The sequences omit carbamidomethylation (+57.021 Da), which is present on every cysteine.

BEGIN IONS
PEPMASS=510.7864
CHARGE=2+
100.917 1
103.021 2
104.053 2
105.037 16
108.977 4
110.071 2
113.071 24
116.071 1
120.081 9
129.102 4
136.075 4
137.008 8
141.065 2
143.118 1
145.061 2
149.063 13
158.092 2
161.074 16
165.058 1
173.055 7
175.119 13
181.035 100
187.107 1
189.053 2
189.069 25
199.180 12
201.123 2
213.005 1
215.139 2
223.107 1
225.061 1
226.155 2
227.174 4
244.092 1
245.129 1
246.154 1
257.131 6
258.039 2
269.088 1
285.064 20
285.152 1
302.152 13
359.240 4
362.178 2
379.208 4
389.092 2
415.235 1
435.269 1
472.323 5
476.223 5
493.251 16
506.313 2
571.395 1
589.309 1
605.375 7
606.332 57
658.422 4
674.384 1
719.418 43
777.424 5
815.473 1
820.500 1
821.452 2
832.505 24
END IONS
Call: GMLILNGFR
Match probability: 99%
Modifications: none
Formula: C46H77N13O11S
Monoisotopic mass: 1019.5586 Da
Precursor mass error: -0.4 ppm
Neutral mass: 1019.558 Da
Residues the ladder does not order: G1-M2, G7-F8
Assignments:
* 104.053 = imm(M)
* 120.081 = imm(F)
* 158.092 = y1-NH3
* 161.074 = a2
* 175.119 = y1
* 189.069 = b2
* 199.180 = int(LI-CO)
* 227.174 = int(LI)
* 245.129 = int(ML)
* 285.152 = int(LNG)
* 302.152 = b3
* 362.178 = y3-NH3
* 379.208 = y3
* 415.235 = b4
* 476.223 = y4-NH3
* 493.251 = y4
* 589.309 = y5-NH3
* 606.332 = y5
* 719.418 = y6
* 815.473 = y7-NH3
* 832.505 = y7

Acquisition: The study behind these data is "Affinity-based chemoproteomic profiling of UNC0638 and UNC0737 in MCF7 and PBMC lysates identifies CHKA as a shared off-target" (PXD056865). Biological source: Homo sapiens. Conditions of this sample: strain: peripheral blood mononuclear cells; material: whole cell lysate; extract: affinity pull-down on immobilised UNC0965 (biotinylated UNC0638). Peptides were generated by digestion with trypsin. Instrument used: Q Exactive. Fragment peaks have been charge-reduced to 1+ wherever their charge could be determined.